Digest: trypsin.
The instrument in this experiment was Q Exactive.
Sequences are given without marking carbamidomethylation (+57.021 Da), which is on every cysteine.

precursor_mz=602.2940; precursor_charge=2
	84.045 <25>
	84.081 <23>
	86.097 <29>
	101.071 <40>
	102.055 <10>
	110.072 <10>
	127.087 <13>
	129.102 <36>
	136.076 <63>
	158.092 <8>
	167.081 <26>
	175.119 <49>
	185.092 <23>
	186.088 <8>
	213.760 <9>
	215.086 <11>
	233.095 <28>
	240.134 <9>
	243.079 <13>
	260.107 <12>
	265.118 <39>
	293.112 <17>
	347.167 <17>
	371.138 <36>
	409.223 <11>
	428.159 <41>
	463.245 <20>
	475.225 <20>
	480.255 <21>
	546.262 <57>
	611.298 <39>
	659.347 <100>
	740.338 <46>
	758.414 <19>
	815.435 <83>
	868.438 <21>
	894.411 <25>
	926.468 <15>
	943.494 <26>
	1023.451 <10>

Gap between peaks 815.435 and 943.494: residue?
A gap of 128.059 fits glutamine (Q), residue mass 128.059.

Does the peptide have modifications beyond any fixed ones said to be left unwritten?
The answer is no.

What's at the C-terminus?
That is arginine (R).

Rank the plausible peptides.
EMQGVLAEGNR
P(correct): 0.99

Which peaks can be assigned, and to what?
175.119 [y1+] | 475.225 [y4+] | 546.262 [y5+] | 659.347 [y6+] | 758.414 [y7+] | 815.435 [y8+] | 943.494 [y9+] | 158.092 [y1-NH3+] | 265.118 [y5-NH3++] | 926.468 [y9-NH3+] | 463.245 [y9-H2O++] | 243.079 [b2-H2O+] | 371.138 [b3-H2O+] | 428.159 [b4-H2O+] | 102.055 [a1+] | 233.095 [a2+] | 186.088 [internal-QG] | 260.107 [internal-MQ] | 84.045 [imm(E-H2O)] | 86.097 [imm(L/I)] | 101.071 [imm(Q)]

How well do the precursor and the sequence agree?
Calculation gives m/z 602.2930, hence an error of +1.7 ppm.

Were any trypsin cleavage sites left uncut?
No.

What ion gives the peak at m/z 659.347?
m/z 659.347 is labelled y6+, which refers to the last 6 residues (LAEGNR), charge 1+.

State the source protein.
Uncharacterized protein (DPMN_187128, A0A9D4DMR7), residues 361 to 371.